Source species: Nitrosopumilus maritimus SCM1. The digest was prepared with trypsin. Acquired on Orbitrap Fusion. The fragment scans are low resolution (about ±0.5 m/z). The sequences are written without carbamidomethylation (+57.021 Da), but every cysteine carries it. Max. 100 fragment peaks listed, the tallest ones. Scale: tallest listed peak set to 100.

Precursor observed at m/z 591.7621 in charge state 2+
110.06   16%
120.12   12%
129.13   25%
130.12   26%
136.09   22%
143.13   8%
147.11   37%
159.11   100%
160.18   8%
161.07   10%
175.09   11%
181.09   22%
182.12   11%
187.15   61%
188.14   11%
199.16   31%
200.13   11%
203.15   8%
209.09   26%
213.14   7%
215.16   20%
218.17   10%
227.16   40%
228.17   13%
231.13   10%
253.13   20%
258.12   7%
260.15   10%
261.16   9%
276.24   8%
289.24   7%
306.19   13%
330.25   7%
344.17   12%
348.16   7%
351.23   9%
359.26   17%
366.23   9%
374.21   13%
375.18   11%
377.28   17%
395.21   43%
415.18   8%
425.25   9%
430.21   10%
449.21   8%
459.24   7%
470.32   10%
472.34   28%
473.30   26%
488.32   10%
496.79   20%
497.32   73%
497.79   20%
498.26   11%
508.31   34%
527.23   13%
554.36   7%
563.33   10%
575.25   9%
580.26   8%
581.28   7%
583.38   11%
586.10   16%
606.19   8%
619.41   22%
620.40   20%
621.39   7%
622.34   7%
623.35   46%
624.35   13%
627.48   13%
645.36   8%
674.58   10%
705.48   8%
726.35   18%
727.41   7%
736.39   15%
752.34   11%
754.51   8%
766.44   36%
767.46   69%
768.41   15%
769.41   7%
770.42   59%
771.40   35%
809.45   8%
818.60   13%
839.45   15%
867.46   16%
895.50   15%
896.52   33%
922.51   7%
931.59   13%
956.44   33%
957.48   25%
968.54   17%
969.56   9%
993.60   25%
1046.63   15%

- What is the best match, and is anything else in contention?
  EPWFDMTEK (secure, 99%)

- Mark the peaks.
  y(1) 147.11 | y(2) 276.24 | y(3) 377.28 | y(4) 508.31 | y(5) 623.35 | y(6) 770.42 | y(7) 956.44 | b(2) 227.16 | y(1)-18 129.13 | y(1)-17 130.12 | y(2)-18 258.12 | y(3)-18 359.26 | y(6)-18 752.34 | b(2)-18 209.09 | b(3)-18 395.21 | a(2) 199.16 | imm F 120.12 | imm W 159.11 | y(5) isotope 624.35 | y(6) isotope 771.40 | y(7) isotope 957.48

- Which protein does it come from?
  Citrate synthase (Nmar_1099, A9A4L7), residues 284 to 292.